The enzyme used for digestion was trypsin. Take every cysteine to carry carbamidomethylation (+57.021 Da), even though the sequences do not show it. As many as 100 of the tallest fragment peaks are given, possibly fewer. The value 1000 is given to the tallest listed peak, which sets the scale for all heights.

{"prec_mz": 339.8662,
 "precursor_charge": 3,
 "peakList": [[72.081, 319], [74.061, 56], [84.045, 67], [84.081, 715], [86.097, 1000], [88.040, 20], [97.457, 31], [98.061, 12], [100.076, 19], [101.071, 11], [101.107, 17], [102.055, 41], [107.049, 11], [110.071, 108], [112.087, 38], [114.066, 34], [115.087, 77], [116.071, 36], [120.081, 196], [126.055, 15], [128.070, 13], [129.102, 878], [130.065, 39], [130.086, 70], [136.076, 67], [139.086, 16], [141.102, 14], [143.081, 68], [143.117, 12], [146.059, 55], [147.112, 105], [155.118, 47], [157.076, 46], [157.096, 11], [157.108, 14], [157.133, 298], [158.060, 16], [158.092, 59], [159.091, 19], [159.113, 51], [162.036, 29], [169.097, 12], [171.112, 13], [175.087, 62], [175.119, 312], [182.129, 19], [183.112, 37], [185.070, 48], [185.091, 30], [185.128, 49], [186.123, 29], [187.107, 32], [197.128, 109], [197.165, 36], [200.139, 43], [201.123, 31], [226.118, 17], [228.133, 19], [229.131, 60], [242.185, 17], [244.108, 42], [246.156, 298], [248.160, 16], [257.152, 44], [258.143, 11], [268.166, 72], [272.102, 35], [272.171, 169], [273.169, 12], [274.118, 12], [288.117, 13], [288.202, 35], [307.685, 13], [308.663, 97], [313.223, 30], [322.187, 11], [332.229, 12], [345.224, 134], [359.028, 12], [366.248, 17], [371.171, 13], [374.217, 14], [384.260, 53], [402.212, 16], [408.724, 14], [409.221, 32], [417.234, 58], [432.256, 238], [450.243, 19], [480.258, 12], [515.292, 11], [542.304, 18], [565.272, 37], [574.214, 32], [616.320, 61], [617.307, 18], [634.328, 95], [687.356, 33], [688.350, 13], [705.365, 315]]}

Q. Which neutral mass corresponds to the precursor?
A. It is 1016.577 Da, since (m/z − 1.00728) × 3 gives that value.

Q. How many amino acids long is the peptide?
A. Peptide length = 9 residues.

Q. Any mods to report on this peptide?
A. Yes, it has oxidation on W5.

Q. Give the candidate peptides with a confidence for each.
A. {"ALKAW[Oxidation]SVAR": 0.90}

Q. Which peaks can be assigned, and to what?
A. L/I immonium at 86.097; K-NH3 immonium at 84.081; V immonium at 72.081; y6 at 705.365; y1 at 175.119; a2 at 157.133; y2 at 246.156; y4 at 432.256; y3 at 345.224; y5-H2O 2+ at 308.663; y5 at 634.328; y5-H2O at 616.320; y2-NH3 at 229.131; y1-NH3 at 158.092; y7 2+ at 417.234; b4 at 384.260; SV-CO internal at 159.113; b2 at 185.128; KA internal at 200.139; R-NH3 immonium at 112.087; y6-H2O at 687.356; SV internal at 187.107; b3 at 313.223; W immonium at 159.091; y5-NH3 at 617.307; K immonium at 101.107; b4-H2O at 366.248; LK internal at 242.185; KAW[Oxidation] internal at 402.212; y7-NH3 2+ at 408.724; y1-H2O at 157.108; VA internal at 171.112; AW[Oxidation] internal at 274.118; SV-H2O internal at 169.097; VA-CO internal at 143.117; SVA internal at 258.143

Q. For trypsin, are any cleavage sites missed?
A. Yes: after K3 (1 in all).

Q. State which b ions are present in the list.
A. b2, b3 and b4.

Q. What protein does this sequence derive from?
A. Albumin (ALB, P02769, Bos taurus), residues 233 to 241.

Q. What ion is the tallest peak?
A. m/z 86.097 is labelled L/I immonium, which refers to the immonium ion of leucine or isoleucine.